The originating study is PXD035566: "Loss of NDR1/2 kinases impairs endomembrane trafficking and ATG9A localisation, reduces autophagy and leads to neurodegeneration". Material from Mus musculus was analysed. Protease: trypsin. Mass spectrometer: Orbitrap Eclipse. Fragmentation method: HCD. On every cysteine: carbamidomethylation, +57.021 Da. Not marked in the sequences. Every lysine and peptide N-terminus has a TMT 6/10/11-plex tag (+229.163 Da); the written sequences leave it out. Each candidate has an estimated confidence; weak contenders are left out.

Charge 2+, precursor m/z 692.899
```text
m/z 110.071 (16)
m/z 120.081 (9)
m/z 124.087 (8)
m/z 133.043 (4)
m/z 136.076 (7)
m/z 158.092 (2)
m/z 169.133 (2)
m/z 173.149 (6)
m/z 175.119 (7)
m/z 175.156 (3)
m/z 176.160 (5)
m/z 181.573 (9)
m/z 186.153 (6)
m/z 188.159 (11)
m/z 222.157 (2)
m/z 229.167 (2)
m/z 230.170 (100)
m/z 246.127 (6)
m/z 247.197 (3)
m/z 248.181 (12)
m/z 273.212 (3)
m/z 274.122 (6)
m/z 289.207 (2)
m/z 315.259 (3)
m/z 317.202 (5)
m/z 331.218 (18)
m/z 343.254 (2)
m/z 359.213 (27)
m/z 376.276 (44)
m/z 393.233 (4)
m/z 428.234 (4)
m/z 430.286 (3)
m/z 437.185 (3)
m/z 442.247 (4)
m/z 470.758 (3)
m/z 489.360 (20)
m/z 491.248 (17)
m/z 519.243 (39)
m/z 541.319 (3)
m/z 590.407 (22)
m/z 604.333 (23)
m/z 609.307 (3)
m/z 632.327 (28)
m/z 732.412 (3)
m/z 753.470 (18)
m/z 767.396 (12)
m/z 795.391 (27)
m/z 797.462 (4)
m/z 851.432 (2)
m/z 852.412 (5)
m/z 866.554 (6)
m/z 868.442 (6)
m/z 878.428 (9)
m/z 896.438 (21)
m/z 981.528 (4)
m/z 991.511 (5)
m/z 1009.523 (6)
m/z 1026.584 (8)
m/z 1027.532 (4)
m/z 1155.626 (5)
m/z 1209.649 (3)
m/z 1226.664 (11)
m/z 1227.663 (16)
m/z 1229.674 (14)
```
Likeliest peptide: ECLYTLK [almost certain]
PTMs: only the fixed ones
Elemental formula: C57[13C]8H107N11[15N]2O17S
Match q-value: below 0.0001
Source protein: MAP kinase-activating death domain protein (Madd, Q80U28)
Protein positions: 190-196
Protein's organism: Mus musculus
Measured neutral mass: 1383.783 Da
Order not fixed by the main ion series: none
Fragment matches: cleaved tag at 230.170; y1 at 376.276; b2 at 519.243; b3 at 632.327; b4 at 795.391; b1 at 359.213; a3 at 604.333; y3 at 590.407; b5 at 896.438; y2 at 489.360; a1 at 331.218; y4 at 753.470; a2 at 491.248; a4 at 767.396; b5-H2O at 878.428; y6 at 1026.584; immonium Y at 136.076; b6 at 1009.523; internal CL at 274.122; y5 at 866.554; a5 at 868.442; internal CL-CO at 246.127; b6-H2O at 991.511; a6 at 981.528; immonium C(cam) at 133.043; internal CLY at 437.185